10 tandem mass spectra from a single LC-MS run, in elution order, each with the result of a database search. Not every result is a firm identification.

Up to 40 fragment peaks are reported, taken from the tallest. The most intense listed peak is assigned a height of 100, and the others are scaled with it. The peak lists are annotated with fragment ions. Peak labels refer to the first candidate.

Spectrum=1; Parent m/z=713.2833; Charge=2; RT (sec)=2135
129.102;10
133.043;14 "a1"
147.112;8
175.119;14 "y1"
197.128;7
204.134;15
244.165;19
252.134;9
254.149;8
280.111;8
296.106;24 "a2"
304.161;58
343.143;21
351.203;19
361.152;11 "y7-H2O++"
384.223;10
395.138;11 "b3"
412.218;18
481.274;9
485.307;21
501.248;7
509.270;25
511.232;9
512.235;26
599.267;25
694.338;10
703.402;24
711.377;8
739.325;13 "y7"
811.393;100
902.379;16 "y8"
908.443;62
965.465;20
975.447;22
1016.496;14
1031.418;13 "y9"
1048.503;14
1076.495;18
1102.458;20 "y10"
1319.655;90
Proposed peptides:
- C[+57.0215]YAEYSSSSESR (probable, 90%)

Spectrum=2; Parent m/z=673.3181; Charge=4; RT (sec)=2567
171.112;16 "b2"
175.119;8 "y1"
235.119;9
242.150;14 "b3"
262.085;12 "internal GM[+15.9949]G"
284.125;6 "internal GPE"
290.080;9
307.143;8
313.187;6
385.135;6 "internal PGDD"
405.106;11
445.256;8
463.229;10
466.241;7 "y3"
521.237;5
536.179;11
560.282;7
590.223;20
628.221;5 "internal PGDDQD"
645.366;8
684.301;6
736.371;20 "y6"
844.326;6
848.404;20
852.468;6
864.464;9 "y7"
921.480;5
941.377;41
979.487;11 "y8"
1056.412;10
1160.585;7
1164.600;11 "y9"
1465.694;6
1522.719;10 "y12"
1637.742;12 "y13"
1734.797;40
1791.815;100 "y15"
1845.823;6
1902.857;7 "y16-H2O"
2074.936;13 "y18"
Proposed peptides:
- AVAVAGM[+15.9949]GPEPGDDQDK[+57.0215]DKGNVYQR (uncertain, 55%)
- AVAVAGM[+15.9949]GPE[+57.0215]PGDDQDKDKGNVYQR (outside chance, 5%)
- AVAVAGMGPEP[+15.9949]GDDQDK[+57.0215]DKGNVYQR (outside chance, 5%)
Same sequence; the site is what is uncertain.

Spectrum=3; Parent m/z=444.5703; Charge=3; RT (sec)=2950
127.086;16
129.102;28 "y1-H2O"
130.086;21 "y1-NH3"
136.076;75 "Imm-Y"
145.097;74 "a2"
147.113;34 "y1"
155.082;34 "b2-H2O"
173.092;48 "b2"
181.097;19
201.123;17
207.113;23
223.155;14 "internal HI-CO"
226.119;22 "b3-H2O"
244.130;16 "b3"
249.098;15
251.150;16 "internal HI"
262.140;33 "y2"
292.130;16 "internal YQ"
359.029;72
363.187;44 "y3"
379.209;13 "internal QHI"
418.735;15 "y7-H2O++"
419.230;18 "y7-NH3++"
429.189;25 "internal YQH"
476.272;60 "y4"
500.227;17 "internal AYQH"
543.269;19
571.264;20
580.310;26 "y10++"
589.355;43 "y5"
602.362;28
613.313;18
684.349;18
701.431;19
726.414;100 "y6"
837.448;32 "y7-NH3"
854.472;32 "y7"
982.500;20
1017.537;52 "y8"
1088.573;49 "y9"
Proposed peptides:
- ATAAYQHILTDK (secure, 99%)

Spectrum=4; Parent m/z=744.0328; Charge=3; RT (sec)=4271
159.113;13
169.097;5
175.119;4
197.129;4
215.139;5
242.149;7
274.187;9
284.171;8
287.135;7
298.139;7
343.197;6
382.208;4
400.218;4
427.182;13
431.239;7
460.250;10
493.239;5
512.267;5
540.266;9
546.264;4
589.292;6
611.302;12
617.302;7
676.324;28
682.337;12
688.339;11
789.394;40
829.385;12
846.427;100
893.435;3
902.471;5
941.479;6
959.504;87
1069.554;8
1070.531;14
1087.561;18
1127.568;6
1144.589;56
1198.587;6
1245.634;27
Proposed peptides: no confident match

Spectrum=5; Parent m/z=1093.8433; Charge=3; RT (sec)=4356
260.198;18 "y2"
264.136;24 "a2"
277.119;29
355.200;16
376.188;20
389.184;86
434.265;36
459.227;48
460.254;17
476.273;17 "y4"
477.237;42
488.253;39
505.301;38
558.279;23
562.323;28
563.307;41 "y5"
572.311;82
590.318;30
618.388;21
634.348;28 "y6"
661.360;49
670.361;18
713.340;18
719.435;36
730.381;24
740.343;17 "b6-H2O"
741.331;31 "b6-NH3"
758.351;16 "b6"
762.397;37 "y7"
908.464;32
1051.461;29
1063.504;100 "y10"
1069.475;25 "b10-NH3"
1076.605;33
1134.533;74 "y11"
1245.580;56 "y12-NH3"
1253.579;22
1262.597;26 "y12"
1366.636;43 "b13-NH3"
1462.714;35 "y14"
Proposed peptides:
- QYLDTHPGSSPSLC[+57.0215]TTASIQAGEDQASSEIK selected as M+1 (probable, 90%)

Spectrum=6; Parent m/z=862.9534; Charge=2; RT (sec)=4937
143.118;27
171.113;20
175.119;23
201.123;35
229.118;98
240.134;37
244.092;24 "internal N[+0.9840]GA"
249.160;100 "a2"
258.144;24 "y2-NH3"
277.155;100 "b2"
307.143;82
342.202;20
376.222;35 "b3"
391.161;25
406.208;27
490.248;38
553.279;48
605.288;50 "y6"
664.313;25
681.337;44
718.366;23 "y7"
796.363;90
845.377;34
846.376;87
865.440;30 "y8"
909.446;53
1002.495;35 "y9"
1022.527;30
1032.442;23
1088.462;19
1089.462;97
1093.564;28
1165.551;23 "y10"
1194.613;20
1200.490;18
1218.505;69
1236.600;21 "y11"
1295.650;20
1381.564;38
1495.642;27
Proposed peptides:
- YIVIAYHFLN[+0.9840]GASQK (probable, 85%)
- YIVIAYHFLNGASQ[+0.9840]K (outside chance, 10%)
Same sequence; the site is what is uncertain.

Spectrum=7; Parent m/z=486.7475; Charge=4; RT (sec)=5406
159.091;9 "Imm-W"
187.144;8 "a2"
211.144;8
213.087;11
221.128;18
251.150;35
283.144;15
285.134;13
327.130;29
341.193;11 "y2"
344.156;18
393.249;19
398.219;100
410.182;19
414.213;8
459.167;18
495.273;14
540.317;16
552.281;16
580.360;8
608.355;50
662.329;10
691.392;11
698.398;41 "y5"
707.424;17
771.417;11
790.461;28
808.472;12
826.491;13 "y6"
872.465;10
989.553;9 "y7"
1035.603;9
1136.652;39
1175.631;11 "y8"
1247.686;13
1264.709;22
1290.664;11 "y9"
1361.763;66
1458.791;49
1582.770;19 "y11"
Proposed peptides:
- ITFYEDWYKPFLH[+57.0215]K (favoured, 70%)

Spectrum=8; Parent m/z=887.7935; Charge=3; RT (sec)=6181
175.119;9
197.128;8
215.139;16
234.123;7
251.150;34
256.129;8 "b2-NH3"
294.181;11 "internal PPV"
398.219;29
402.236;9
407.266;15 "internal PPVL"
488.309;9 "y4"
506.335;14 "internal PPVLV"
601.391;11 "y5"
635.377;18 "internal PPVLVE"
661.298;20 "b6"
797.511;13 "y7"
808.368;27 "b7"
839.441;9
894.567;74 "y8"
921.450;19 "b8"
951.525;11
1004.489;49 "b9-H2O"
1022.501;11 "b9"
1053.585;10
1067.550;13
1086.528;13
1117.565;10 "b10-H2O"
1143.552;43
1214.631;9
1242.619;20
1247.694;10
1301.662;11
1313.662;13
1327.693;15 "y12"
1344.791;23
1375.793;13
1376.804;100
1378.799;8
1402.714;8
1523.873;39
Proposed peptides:
- SK[+57.0215]GMEAFLTIAQGSC[+57.0215]EPPVLVELK (outside chance, 20%)
- [+57.0215]-SKGMEAFLTIAQGSC[+57.0215]EPPVLVELK (outside chance, 10%)
Same sequence; the site is what is uncertain.

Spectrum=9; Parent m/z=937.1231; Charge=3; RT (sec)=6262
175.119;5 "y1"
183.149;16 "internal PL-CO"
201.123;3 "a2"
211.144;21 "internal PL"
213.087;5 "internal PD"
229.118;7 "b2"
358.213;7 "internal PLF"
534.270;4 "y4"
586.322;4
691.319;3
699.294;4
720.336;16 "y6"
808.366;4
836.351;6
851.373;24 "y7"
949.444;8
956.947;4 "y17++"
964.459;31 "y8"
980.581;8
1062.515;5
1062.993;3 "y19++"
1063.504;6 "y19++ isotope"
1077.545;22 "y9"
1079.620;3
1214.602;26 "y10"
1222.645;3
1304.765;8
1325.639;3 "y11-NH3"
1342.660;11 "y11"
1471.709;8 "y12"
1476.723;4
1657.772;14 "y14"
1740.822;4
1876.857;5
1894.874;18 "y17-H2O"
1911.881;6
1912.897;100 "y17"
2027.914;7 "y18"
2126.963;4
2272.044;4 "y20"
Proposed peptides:
- LDVPLFPDPGTGEEQHLLMGEEVMR (secure, 99%)

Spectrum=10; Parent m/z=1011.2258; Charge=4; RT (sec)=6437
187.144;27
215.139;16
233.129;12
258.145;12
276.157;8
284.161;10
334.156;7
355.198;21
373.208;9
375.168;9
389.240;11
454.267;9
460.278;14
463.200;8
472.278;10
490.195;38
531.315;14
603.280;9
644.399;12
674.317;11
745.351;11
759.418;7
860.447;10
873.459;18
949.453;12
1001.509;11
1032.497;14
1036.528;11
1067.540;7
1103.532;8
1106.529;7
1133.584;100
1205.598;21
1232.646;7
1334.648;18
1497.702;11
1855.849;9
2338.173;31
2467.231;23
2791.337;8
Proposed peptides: no reliable match

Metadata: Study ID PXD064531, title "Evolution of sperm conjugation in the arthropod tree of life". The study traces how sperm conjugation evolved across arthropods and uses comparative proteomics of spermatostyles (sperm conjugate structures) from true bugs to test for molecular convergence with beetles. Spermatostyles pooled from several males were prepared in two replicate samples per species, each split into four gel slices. Sample conditions: organism: Cuerna striata; material: spermatostyles (pooled from several males); extract: SDS-PAGE gel slice, in-gel tryptic digest; fraction: gel slice 3. The proteins were cleaved with trypsin. Instrument = Orbitrap Fusion Lumos.